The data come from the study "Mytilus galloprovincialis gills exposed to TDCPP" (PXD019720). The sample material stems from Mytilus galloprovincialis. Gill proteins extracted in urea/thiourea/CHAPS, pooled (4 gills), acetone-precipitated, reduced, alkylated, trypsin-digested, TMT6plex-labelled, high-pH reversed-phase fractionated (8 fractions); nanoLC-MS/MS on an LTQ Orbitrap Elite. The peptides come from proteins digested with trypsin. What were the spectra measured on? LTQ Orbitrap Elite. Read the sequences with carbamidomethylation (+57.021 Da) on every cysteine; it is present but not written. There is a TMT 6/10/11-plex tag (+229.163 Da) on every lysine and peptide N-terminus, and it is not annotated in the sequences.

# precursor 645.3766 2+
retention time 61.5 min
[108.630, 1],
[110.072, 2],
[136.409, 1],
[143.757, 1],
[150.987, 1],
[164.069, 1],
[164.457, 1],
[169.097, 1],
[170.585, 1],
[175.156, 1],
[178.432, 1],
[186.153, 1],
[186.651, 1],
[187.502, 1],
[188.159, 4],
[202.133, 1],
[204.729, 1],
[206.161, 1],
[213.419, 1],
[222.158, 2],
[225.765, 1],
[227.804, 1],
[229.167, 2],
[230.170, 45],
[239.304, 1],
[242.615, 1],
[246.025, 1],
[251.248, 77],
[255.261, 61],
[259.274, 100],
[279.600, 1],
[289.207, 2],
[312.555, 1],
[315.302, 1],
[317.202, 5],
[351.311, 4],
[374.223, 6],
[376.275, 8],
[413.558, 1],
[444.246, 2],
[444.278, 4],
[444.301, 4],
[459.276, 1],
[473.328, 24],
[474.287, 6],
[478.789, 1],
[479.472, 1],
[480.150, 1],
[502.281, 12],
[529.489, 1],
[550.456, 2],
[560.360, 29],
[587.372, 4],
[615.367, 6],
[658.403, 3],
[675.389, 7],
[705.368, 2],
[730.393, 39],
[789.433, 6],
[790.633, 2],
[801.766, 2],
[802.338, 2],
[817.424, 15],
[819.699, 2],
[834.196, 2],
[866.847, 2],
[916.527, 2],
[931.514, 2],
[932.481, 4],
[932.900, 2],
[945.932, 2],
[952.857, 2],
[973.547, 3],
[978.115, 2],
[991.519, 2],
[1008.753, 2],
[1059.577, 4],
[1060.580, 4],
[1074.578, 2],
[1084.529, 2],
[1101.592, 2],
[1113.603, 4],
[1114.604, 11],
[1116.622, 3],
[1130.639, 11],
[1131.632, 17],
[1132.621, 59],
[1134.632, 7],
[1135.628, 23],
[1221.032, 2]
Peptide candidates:
1) SGQLDSPK: 99%
Monoisotopic mass: 1288.7393 Da
Share of listed intensity explained: 31%
Organism: Mytilus galloprovincialis
Measured neutral mass: 1288.739 Da
Residues the ladder does not order: none
Matched peaks: 230.170: cleaved tag; 289.207: a1+; 317.202: b1+; 374.223: b2+; 376.275: y1+; 473.328: y2+; 474.287: a3+; 502.281: b3+; 560.360: y3+; 587.372: a4+; 615.367: b4+; 675.389: y4+; 730.393: b5+; 789.433: a6+; 817.424: b6+; 916.527: y6+; 973.547: y7+